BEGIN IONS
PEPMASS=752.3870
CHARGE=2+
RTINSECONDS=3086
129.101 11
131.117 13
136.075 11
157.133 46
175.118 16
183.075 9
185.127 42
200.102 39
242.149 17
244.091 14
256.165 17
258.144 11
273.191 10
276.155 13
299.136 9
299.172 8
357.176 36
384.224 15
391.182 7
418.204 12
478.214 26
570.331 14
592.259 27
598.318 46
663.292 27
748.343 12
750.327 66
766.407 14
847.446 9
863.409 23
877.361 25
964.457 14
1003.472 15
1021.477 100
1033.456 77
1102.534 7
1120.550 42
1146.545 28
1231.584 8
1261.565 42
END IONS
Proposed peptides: {"AIAQVGTISANSDEK": 0.99}
Chemical formula: C62H106N18O25
Mass error: +1.2 ppm
Share of listed intensity explained: 58%
Bonds covered: 12 of 14
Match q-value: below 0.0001
Peak identities: y_2 276.155, y_3 391.182, y_4 478.214, y_5 592.259, y_6 663.292, y_7 750.327, y_8 863.409, y_9 964.457, y_10 1021.477, y_11 1120.550, b_2 185.127, b_3 256.165, b_4 384.224, y_1-H2O 129.101, y_2-H2O 258.144, y_10-H2O 1003.472, y_11-H2O 1102.534, y_12-NH3 1231.584, a_2 157.133, int(AQ) 200.102, int(AQV) 299.172

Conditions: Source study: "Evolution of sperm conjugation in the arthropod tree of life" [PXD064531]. The sample: organism: Cuerna striata; material: spermatostyles (pooled from several males); extract: SDS-PAGE gel slice, in-gel tryptic digest; fraction: gel slice 2. Digestion protease: trypsin. Acquisition was done on Orbitrap Fusion Lumos.